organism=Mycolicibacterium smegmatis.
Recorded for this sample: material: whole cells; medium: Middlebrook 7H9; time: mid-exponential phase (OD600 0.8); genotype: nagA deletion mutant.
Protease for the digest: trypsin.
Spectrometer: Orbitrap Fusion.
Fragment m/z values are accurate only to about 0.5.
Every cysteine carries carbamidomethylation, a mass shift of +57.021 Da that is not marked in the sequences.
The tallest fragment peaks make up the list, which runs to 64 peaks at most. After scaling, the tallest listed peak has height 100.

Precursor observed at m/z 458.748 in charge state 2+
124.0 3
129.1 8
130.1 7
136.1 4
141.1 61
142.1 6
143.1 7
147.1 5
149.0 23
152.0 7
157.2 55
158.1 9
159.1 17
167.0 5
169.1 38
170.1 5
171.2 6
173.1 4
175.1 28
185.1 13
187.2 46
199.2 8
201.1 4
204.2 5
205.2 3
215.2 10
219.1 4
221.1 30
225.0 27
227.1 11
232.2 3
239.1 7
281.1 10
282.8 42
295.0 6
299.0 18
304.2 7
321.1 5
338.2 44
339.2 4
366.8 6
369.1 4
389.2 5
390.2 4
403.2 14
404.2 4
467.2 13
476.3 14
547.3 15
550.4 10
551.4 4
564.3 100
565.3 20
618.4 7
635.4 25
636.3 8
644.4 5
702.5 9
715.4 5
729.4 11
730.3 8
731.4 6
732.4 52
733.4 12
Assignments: immonium Y = 136.1, a2+ = 157.2, b2-H2O+ = 167.0, y1+ = 175.1, b2+ = 185.1, y4++ = 282.8, y2-NH3+ = 321.1, y2+ = 338.2, y3+ = 467.2, y4-NH3+ = 547.3, y4+ = 564.3, y4+ iso1 = 565.3, y5+ = 635.4, y5+ iso1 = 636.3, y6-NH3+ = 715.4, y6+ = 732.4, y6+ iso1 = 733.4
Assignment: ALPAPEYR [99%]
Modified residues: none | Calculated monoisotopic mass: 915.4814 Da | Intensity explained: 46% | From protein: Linear gramicidin synthetase subunit D (mps2, Q3L891) | Protein positions: 518-525 | Measured neutral mass: 915.481 Da | Residues whose order the peaks leave open: A1-L2